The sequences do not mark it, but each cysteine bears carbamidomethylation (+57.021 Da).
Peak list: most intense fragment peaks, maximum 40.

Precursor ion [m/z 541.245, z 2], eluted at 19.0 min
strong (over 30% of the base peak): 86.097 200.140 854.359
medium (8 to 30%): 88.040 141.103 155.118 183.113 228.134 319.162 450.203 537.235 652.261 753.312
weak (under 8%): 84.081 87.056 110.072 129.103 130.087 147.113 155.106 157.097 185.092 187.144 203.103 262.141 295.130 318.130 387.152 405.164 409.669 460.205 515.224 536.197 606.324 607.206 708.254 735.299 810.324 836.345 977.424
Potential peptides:
  NITTDSMGDK: 99%
Chemical formula: C42H72N12O19S
Monoisotopic mass: 1080.4757 Da
Backbone bonds with an ion: 8 of 9
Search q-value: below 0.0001
Observed mass: 1080.475 Da
Interpreted peaks: 147.113 y1; 262.141 y2; 319.162 y3; 450.203 y4; 537.235 y5; 652.261 y6; 753.312 y7; 854.359 y8; 228.134 b2; 129.103 y1-H2O; 130.087 y1-NH3; 735.299 y7-H2O; 836.345 y8-H2O; 87.056 a1; 200.140 a2; 185.092 TT-H2O internal; 203.103 TT internal; 318.130 TTD internal; 405.164 TTDS internal; 84.081 K-NH3 immonium; 86.097 L/I immonium; 88.040 D immonium

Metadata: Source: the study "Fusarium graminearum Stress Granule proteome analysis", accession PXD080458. Origin (species): Fusarium graminearum. The study characterises heat shock-induced stress granule-like structures in the wheat pathogen Fusarium graminearum, using purification followed by RNA-seq and proteomics. Proteins in the stress granule-enriched fraction were compared with whole-cell lysate under heat shock to find putative stress granule components, such as the mRNA export factor FgYra1. Sample conditions: extract: stress granule-enriched fraction. Enzyme used for proteolysis: trypsin. Spectrometer: Q Exactive.